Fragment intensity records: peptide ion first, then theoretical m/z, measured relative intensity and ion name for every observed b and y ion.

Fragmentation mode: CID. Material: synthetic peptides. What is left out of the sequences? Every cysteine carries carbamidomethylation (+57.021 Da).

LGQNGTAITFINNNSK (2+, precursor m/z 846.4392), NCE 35
<pre>
299.171 6 [b3]
348.188 5 [y3]
413.214 6 [b4]
462.231 11 [y4]
469.241 7 [y8²⁺]
470.236 5 [b5]
561.301 4 [y10²⁺]
571.283 10 [b6]
576.274 53 [y5]
640.336 22 [y12²⁺]
642.321 16 [b7]
689.358 94 [y6]
697.357 14 [y13²⁺]
755.405 18 [b8]
789.897 27 [y15²⁺]
856.452 4 [b9]
937.474 100 [y8]
1003.521 8 [b10]
1050.558 71 [y9]
1116.605 20 [b11]
1121.595 49 [y10]
1222.643 8 [y11]
1279.664 28 [y12]
1344.691 4 [b13]
1393.707 18 [y13]
1458.734 2 [b14]
1545.766 13 [b15]
</pre>

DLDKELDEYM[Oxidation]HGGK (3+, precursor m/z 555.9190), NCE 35
<pre>
199.611 1 [y4²⁺]
204.134 2 [y2]
229.118 10 [b2]
236.624 1 [b4²⁺]
261.156 9 [y3]
273.129 2 [y5²⁺]
301.145 1 [b5²⁺]
344.145 4 [b3]
354.660 14 [y6²⁺]
398.215 12 [y4]
415.201 1 [b7²⁺]
419.182 23 [y7²⁺]
472.240 2 [b4]
476.695 10 [y8²⁺]
533.237 11 [y9²⁺]
545.250 16 [y5]
561.253 1 [b9²⁺]
597.758 6 [y10²⁺]
601.283 15 [b5]
634.771 1 [b10²⁺]
661.806 25 [y11²⁺]
703.301 6 [b11²⁺]
708.313 15 [y6]
714.367 8 [b6]
719.319 100 [y12²⁺]
731.811 4 [b12²⁺]
760.322 6 [b13²⁺]
775.861 1 [y13²⁺]
829.394 29 [b7]
837.356 7 [y7]
952.383 4 [y8]
958.436 12 [b8]
1065.467 1 [y9]
1121.500 2 [b9]
1194.510 1 [y10]
1268.535 1 [b10]
</pre>

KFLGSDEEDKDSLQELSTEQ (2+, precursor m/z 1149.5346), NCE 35
<pre>
377.167 4 [y3]
389.255 5 [b3]
446.276 7 [b4]
464.199 11 [y4]
533.308 5 [b5]
575.275 1 [b10²⁺]
577.283 14 [y5]
632.788 2 [b11²⁺]
648.335 34 [b6]
676.304 1 [b12²⁺]
696.828 1 [y12²⁺]
706.325 11 [y6]
732.846 3 [b13²⁺]
761.349 4 [y13²⁺]
777.378 15 [b7]
796.876 6 [b14²⁺]
825.871 2 [y14²⁺]
834.384 16 [y7]
861.397 17 [b15²⁺]
883.384 1 [y15²⁺]
906.420 35 [b8]
917.939 61 [b16²⁺]
926.900 3 [y16²⁺]
947.468 11 [y8]
955.411 5 [y17²⁺]
961.455 35 [b17²⁺]
1011.953 43 [y18²⁺]
1011.979 43 [b18²⁺]
1021.447 87 [b9]
1034.500 9 [y9]
1076.500 100 [b19²⁺]
1085.487 18 [y19²⁺]
1149.527 2 [y10]
1149.542 2 [b10]
1264.569 59 [b11]
1277.622 53 [y11]
1351.601 16 [b12]
1392.649 22 [y12]
1464.685 56 [b13]
1521.692 11 [y13]
1592.744 46 [b14]
1650.734 30 [y14]
1721.786 44 [b15]
1765.761 5 [y15]
1834.870 42 [b16]
1852.793 5 [y16]
1909.815 14 [y17]
1921.903 7 [b17]
</pre>

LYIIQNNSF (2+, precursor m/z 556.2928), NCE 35
<pre>
166.086 40 [y1]
253.118 20 [y2]
277.155 48 [b2]
367.161 10 [y3]
390.239 64 [b3]
481.204 76 [y4]
503.323 96 [b4]
609.263 100 [y5]
631.381 79 [b5]
722.347 60 [y6]
745.424 15 [b6]
835.431 7 [y7]
859.467 20 [b7]
946.499 93 [b8]
998.494 5 [y8]
</pre>

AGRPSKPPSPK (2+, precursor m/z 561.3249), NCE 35
<pre>
235.130 1 [b5²⁺]
244.166 21 [y2]
285.167 19 [b3]
299.177 1 [b6²⁺]
327.203 1 [y6²⁺]
331.198 5 [y3]
347.703 3 [b7²⁺]
370.719 4 [y7²⁺]
382.220 3 [b4]
396.230 2 [b8²⁺]
419.245 4 [y8²⁺]
428.250 5 [y4]
439.746 23 [b9²⁺]
469.252 6 [b5]
488.272 25 [b10²⁺]
497.296 100 [y9²⁺]
525.303 40 [y5]
597.347 36 [b6]
653.398 2 [y6]
694.399 5 [b7]
740.430 2 [y7]
791.452 2 [b8]
837.483 24 [y8]
878.484 32 [b9]
975.537 7 [b10]
993.584 8 [y9]
</pre>

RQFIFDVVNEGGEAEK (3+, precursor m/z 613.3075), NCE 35
<pre>
238.621 1 [y4²⁺]
267.132 1 [y5²⁺]
273.163 1 [b4²⁺]
276.155 5 [y2]
285.167 1 [b2]
347.193 11 [y3]
360.164 2 [y7²⁺]
404.211 7 [b6²⁺]
417.185 23 [y8²⁺]
432.235 3 [b3]
453.745 65 [b7²⁺]
466.720 17 [y9²⁺]
476.235 5 [y4]
503.279 64 [b8²⁺]
516.254 6 [y10²⁺]
533.257 20 [y5]
545.319 15 [b4]
560.301 15 [b9²⁺]
573.767 4 [y11²⁺]
590.278 84 [y6]
624.822 65 [b10²⁺]
647.302 4 [y12²⁺]
653.333 20 [b11²⁺]
681.844 7 [b12²⁺]
692.388 8 [b5]
719.321 30 [y7]
746.365 11 [b13²⁺]
777.378 1 [y14²⁺]
781.884 15 [b14²⁺]
807.415 31 [b6]
833.364 100 [y8]
841.407 1 [y15²⁺]
846.405 56 [b15²⁺]
906.483 68 [b7]
932.432 22 [y9]
1005.552 29 [b8]
1031.500 1 [y10]
1119.595 2 [b9]
1146.527 1 [y11]
1248.637 1 [b10]
1293.596 1 [y12]
1562.760 1 [b14]
</pre>

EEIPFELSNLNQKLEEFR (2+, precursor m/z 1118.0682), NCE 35
<pre>
322.187 13 [y2]
372.177 2 [b3]
451.230 24 [y3]
469.229 3 [b4]
580.273 38 [y4]
616.298 4 [b5]
689.360 8 [y11²⁺]
693.357 48 [y5]
745.340 30 [b6]
745.902 30 [y12²⁺]
810.423 25 [y13²⁺]
821.452 32 [y6]
828.436 1 [b14²⁺]
858.424 12 [b7]
883.957 5 [y14²⁺]
945.456 5 [b8]
949.510 23 [y7]
957.478 2 [b16²⁺]
1053.547 18 [y17²⁺]
1059.499 6 [b9]
1063.553 75 [y8]
1172.583 15 [b10]
1176.637 32 [y9]
1286.626 3 [b11]
1290.680 49 [y10]
1377.712 100 [y11]
1414.685 12 [b12]
1490.796 60 [y12]
1542.780 11 [b13]
1619.839 15 [y13]
1655.864 11 [b14]
1766.907 11 [y14]
1784.906 8 [b15]
1863.960 19 [y15]
1913.949 7 [b16]
1977.044 1 [y16]
</pre>

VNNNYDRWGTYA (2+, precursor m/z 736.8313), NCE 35
<pre>
214.119 3 [b2]
253.118 40 [y2]
328.162 3 [b3]
354.166 8 [y3]
377.188 1 [y6²⁺]
411.187 11 [y4]
434.701 1 [y7²⁺]
442.204 9 [b4]
516.233 1 [y8²⁺]
560.252 5 [b9²⁺]
573.254 2 [y9²⁺]
597.267 42 [y5]
605.268 19 [b5]
610.776 44 [b10²⁺]
630.276 19 [y10²⁺]
687.297 12 [y11²⁺]
692.307 100 [b11²⁺]
720.295 40 [b6]
753.368 25 [y6]
868.395 37 [y7]
876.396 50 [b7]
1031.458 21 [y8]
1062.475 45 [b8]
1119.497 28 [b9]
1145.501 9 [y9]
1220.544 74 [b10]
1259.544 15 [y10]
1373.587 1 [y11]
1383.608 1 [b11]
</pre>

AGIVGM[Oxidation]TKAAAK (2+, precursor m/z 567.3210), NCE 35
<pre>
218.150 7 [y2]
242.150 25 [b3]
289.187 5 [y3]
341.218 9 [b4]
360.224 12 [y4]
368.705 2 [y7²⁺]
397.215 13 [y8²⁺]
398.240 3 [b5]
423.231 1 [b9²⁺]
446.750 82 [y9²⁺]
458.750 2 [b10²⁺]
488.319 4 [y5]
494.268 3 [b11²⁺]
503.292 24 [y10²⁺]
531.802 17 [y11²⁺]
545.275 6 [b6]
589.367 12 [y6]
646.323 3 [b7]
736.402 13 [y7]
774.418 4 [b8]
793.424 100 [y8]
845.455 7 [b9]
892.492 30 [y9]
916.492 16 [b10]
987.529 25 [b11]
1005.576 6 [y10]
</pre>

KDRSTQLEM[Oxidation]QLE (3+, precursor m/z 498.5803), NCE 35
<pre>
148.060 4 [y1]
244.129 1 [b2]
244.135 1 [b4²⁺]
261.145 3 [y2]
358.688 1 [b6²⁺]
389.203 1 [y3]
400.230 1 [b3]
415.230 1 [b7²⁺]
479.751 4 [b8²⁺]
487.262 3 [b4]
536.238 1 [y4]
553.269 2 [b9²⁺]
588.310 1 [b5]
617.298 21 [b10²⁺]
625.806 2 [y10²⁺]
665.281 4 [y5]
673.840 100 [b11²⁺]
683.319 3 [y11²⁺]
716.369 1 [b6]
778.365 1 [y6]
829.453 1 [b7]
906.424 1 [y7]
958.495 1 [b8]
1105.531 1 [b9]
</pre>

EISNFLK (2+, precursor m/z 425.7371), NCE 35
<pre>
147.113 54 [y1]
243.134 9 [b2]
260.197 43 [y2]
261.158 6 [y4²⁺]
304.674 14 [y5²⁺]
330.166 4 [b3]
361.216 1 [y6²⁺]
407.265 79 [y3]
444.209 1 [b4]
521.308 32 [y4]
591.277 31 [b5]
608.340 100 [y5]
704.361 1 [b6]
721.424 1 [y6]
</pre>

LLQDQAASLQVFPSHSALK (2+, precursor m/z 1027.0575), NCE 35
<pre>
331.234 1 [y3]
355.234 3 [b3]
418.266 6 [y4]
470.261 4 [b4]
493.277 2 [y9²⁺]
555.325 6 [y5]
557.306 1 [y10²⁺]
598.320 5 [b5]
642.357 5 [y6]
657.364 2 [y12²⁺]
669.357 5 [b6]
692.883 1 [y13²⁺]
728.401 1 [y14²⁺]
739.410 100 [y7]
740.394 15 [b7]
792.431 12 [y15²⁺]
818.428 3 [b15²⁺]
827.426 10 [b8]
849.944 5 [y16²⁺]
886.478 99 [y8]
913.973 8 [y17²⁺]
940.510 9 [b9]
954.005 6 [b18²⁺]
970.515 6 [y18²⁺]
985.547 33 [y9]
1068.568 7 [b10]
1113.605 38 [y10]
1167.637 23 [b11]
1226.689 27 [y11]
1313.721 62 [y12]
1314.705 30 [b12]
1384.758 40 [y13]
1411.758 1 [b13]
1455.795 25 [y14]
1498.790 1 [b14]
1583.854 6 [y15]
1635.849 4 [b15]
1698.881 5 [y16]
1722.881 2 [b16]
1826.940 1 [y17]
1907.002 1 [b18]
</pre>